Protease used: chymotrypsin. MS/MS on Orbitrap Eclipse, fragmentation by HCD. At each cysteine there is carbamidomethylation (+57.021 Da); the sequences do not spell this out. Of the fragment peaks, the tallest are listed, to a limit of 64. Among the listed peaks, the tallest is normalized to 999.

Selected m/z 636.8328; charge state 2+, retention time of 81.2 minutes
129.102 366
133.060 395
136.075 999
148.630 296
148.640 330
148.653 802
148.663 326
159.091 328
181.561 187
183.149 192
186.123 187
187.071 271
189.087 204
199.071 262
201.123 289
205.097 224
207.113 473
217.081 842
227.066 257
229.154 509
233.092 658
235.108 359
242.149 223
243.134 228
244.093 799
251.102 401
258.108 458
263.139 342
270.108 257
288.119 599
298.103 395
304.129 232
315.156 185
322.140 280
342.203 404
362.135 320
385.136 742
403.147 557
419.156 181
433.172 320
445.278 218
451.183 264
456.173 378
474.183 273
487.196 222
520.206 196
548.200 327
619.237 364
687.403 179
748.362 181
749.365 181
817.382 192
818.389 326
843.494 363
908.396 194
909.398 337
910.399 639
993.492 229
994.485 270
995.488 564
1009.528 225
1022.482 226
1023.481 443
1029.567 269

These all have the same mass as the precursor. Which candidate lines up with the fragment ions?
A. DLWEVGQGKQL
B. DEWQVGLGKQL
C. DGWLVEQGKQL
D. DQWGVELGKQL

D, sequence DQWGVELGKQL. Matched b and y fragment ions: 1 for A, 1 for B, 1 for C and 6 for D.

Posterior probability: 99%
What each peak is:
159.091: W immonium
227.066: b2-NH3
242.149: y2-H2O
243.134: y2-NH3
244.093: b2
445.278: y4
487.196: b4
687.403: y6
843.494: y8
995.488: b9-H2O
1029.567: y9